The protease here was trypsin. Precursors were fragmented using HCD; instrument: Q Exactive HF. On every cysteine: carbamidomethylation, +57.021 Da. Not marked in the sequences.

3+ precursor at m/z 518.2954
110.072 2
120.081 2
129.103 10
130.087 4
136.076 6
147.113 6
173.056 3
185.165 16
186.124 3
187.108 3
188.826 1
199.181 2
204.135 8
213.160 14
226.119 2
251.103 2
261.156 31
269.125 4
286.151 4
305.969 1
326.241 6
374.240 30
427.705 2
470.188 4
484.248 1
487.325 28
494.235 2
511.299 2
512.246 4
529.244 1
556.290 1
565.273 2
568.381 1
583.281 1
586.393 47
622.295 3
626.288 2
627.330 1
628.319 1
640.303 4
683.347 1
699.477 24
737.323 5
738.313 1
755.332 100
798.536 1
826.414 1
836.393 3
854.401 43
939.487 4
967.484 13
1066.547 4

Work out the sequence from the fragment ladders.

The precursor appears at m/z 518.2954 with charge 3+; its neutral mass is 1551.864 Da.

Series: y; read from: C-terminus; start: water plus a proton (19.018):
y1 147.113: +128.095 = K
y2 204.135: +57.022 = G
y3 261.156: +57.021 = G
y4 374.240: +113.084 = L/I
y5 487.325: +113.085 = L/I
y6 586.393: +99.068 = V
y7 699.477: +113.084 = L/I
Remaining mass between the last y ion and MH+: 853.39 = a gap (residues unknown)

The b series goes from the N-terminus, and its starting value is a proton (1.007):
b2 286.151: +285.144 = a gap that may be E + R, or V + W (this step gives no order)
b4 512.246: +226.095 = a gap that may be E + P (this step gives no order)
b5 583.281: +71.035 = A
b6 640.303: +57.022 = G
b7 755.332: +115.029 = D
b8 854.401: +99.069 = V
b9 967.484: +113.083 = L/I
b10 1066.547: +99.063 = V

Putting the steps together: [285.144 Da][226.095 Da]AGDVLVLLGGK. This is not a full sequence. Mass does not tell L from I, so L stands for either.

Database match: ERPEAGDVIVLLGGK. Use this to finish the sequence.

285.144 = ER (calculated 285.144)
226.095 = PE (calculated 226.095)
The peptide's calculated mass is 1551.862 Da.

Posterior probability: 0.99
Annotation:
- 755.332: b7
- 586.393: y6
- 854.401: b8
- 261.156: y3
- 374.240: y4
- 487.325: y5
- 699.477: y7
- 185.165: int(VI-28)
- 213.160: int(VI)
- 967.484: b9
- 129.103: y1-18
- 204.135: y2
- 147.113: y1
- 326.241: int(IVL)
- 737.323: b7-18
- 640.303: b6
- 269.125: b2-17
- 286.151: b2
- 1066.547: b10
- 939.487: a9
- 512.246: b4
- 470.188: int(PEAGD)
- 130.087: y1-17
- 187.108: y2-17
- 622.295: b6-18
- 186.124: y2-18
- 836.393: b8-18
- 173.056: int(GD)
- 494.235: b4-18
- 427.705: b8^2
- 565.273: b5-18
- 583.281: b5
- 738.313: b7-17
- 484.248: b9^2